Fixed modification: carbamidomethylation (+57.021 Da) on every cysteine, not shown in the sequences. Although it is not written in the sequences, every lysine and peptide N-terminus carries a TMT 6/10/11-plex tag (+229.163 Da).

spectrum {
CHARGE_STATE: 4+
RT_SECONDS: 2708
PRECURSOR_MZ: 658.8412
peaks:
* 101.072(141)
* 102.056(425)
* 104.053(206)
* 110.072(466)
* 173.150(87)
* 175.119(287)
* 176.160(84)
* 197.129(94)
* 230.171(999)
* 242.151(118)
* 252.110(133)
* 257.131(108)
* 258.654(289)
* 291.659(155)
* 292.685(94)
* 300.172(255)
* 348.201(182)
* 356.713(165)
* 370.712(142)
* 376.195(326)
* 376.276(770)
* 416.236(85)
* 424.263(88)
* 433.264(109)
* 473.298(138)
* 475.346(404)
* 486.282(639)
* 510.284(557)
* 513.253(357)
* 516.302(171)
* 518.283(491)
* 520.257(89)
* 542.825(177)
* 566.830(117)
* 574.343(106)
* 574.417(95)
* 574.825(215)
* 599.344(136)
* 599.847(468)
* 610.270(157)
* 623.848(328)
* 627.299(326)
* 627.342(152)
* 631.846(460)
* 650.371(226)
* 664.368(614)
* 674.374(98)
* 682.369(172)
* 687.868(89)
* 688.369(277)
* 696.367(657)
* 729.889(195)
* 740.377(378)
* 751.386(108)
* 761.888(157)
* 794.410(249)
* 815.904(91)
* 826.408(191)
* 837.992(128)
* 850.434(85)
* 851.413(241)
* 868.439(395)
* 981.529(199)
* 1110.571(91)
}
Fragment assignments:
- y1 +R, 175.12
- y3 +SN, 376.20
- y4 +H, 513.25
- y4 2+, 257.13
- y5 +N, 627.30
- y6 +L, 740.38
- y7 +Q, 868.44
- y8 +I, 981.53
- y9 +E, 1110.57
- b5 2+, 518.28
- b6 2+ +L, 574.83
- b7 2+ +N, 631.85
- b8 2+ +E, 696.37
- b9 2+ +M, 761.89
- b10 2+ +E, 826.41
- y5-NH3, 610.27
- y7-H2O, 850.43
- y7-NH3, 851.41
- imm(Q), 101.07
- imm(E), 102.06
- imm(M), 104.05
- imm(H), 110.07
- cleaved tag, 230.17
Top hit: KM[Oxidation]EGDLNEMEIQLNHSNR (fairly high); else KMEGDLNEM[Oxidation]EIQLNHSNR (very low)
Localization is not certain.
Mods: oxidation on M2
Elemental formula: C103[13C]8H184N30[15N]2O37S2
Theoretical neutral mass: 2631.3151 Da
Mass error: +7.8 ppm
Explained intensity: 46%
Cleavages seen: 12 of 17
Order taken from the database: K1-D5, S16-N17

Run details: The sample under study is from Mus musculus. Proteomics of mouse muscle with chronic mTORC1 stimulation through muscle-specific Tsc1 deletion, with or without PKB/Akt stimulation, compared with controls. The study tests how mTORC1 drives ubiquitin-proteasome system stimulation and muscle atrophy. Sample details: material: skeletal muscle. Cleaved with trypsin. These spectra were measured on Q Exactive HF.